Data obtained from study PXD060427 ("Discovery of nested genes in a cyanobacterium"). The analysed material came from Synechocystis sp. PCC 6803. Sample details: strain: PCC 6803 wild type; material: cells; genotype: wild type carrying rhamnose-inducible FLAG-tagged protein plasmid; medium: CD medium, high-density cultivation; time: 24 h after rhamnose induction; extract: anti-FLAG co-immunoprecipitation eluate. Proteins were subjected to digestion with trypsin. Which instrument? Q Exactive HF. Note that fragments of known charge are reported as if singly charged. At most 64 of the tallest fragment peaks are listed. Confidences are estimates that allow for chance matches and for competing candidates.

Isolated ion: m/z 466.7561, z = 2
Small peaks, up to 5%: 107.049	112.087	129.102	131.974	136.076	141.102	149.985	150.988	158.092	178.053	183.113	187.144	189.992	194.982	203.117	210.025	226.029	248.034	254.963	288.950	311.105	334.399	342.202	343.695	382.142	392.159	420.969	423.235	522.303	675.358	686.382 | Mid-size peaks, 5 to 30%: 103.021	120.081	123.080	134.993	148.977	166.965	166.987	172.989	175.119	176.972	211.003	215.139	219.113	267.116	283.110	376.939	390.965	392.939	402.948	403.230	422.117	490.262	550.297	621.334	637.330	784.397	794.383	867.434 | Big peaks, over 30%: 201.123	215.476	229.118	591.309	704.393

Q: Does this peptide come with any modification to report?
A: No, none to report.

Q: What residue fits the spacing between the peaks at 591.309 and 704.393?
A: The residue mass of leucine or isoleucine (L/I) is 113.084, which matches the gap of 113.084.

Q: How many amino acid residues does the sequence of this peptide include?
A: Length: 8 residues.

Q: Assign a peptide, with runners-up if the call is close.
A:
1. DLLTSVER (confidence 99%)

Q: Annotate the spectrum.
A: 201.123 a2, 591.309 y5, 704.393 y6, 229.118 b2, 175.119 y1, 490.262 y4, 403.230 y3, 215.139 int. LT, 342.202 b3, 686.382 y6-H2O, 158.092 y1-NH3, 343.695 y6-H2O^2+, 112.087 imm R-NH3, 187.144 int. LT-CO

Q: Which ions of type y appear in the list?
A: y1, y3, y4, y5 and y6.

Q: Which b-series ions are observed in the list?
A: b2 and b3.

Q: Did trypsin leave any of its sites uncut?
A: None.